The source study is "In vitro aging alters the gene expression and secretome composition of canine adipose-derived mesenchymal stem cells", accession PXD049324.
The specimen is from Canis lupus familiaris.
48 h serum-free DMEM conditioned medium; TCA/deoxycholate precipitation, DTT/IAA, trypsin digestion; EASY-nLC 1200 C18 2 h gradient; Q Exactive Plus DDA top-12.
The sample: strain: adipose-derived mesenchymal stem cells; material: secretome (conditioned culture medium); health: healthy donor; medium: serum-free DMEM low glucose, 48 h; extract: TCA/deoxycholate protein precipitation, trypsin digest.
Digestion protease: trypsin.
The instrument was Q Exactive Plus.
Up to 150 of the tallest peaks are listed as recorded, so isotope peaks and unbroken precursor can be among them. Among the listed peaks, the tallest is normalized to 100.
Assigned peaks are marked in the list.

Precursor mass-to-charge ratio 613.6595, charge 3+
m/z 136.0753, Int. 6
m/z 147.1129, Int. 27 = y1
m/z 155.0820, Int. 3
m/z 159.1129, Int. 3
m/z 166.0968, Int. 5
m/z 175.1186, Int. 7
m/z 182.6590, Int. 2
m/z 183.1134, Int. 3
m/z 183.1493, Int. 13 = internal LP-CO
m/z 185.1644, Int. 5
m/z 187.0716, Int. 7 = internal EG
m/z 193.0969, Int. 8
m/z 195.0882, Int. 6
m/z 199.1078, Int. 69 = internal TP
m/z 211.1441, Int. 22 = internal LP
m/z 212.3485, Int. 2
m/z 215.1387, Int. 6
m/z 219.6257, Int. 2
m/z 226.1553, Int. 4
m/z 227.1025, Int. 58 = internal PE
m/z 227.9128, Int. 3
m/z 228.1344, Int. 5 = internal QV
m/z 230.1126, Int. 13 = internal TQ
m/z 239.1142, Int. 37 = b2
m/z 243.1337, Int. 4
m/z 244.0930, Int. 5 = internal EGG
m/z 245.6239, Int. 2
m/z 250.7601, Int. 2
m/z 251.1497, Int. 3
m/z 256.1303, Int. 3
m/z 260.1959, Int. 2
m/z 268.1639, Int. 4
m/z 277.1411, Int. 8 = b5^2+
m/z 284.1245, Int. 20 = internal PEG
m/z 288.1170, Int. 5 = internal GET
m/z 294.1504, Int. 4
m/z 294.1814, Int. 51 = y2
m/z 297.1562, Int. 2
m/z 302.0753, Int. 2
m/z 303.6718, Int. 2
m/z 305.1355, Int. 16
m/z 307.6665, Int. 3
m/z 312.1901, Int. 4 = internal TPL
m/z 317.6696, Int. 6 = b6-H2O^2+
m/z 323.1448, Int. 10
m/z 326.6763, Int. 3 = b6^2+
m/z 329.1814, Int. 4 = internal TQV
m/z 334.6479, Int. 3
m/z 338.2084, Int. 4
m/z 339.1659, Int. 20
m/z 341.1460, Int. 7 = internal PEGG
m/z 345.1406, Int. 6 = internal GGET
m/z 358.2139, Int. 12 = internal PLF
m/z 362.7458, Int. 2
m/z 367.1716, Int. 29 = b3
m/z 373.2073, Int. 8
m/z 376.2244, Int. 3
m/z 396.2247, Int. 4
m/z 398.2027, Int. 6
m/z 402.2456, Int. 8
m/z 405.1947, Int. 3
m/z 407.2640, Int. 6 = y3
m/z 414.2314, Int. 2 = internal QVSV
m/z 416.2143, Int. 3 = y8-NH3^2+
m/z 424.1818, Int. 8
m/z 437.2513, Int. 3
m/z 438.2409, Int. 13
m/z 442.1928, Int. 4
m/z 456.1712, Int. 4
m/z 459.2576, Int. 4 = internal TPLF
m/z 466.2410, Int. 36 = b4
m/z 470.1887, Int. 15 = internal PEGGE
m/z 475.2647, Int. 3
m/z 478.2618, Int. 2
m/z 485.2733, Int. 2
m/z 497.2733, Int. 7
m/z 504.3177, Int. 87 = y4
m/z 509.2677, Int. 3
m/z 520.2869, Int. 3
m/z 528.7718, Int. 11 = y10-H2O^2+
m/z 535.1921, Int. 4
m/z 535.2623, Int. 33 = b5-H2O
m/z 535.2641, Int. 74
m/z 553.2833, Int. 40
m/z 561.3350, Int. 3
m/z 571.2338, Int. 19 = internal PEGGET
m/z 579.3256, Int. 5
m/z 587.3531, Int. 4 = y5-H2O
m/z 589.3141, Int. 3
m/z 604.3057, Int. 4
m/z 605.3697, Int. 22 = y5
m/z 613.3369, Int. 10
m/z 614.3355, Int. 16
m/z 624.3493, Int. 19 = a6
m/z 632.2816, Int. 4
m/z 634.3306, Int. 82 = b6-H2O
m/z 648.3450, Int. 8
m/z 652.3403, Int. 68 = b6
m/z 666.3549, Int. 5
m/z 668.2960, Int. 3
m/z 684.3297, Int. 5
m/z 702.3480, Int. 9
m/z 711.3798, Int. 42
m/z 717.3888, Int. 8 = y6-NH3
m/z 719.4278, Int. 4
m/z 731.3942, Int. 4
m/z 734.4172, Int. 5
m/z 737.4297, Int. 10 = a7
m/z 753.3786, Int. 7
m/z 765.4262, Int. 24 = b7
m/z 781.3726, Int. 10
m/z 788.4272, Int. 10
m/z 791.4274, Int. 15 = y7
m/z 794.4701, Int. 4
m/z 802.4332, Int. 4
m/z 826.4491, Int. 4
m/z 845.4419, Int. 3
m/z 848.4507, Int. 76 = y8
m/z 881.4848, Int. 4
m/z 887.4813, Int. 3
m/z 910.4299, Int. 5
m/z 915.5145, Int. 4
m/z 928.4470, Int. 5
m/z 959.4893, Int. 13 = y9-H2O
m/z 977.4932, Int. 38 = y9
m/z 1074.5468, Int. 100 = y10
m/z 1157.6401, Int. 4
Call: HTQVSVLPEGGETPLFK
Match confidence: high
Elemental formula: C83H131N21O26
Calculated mass: 1837.9574 Da
Mass error: -0.4 ppm
Matched intensity: 67%
Protein: Gelsolin (GSN, A0A8I3P0N3)
Protein positions: 463-479
Protein's organism: Canis lupus
Residues the ladder does not order: H1-T2, G11-E12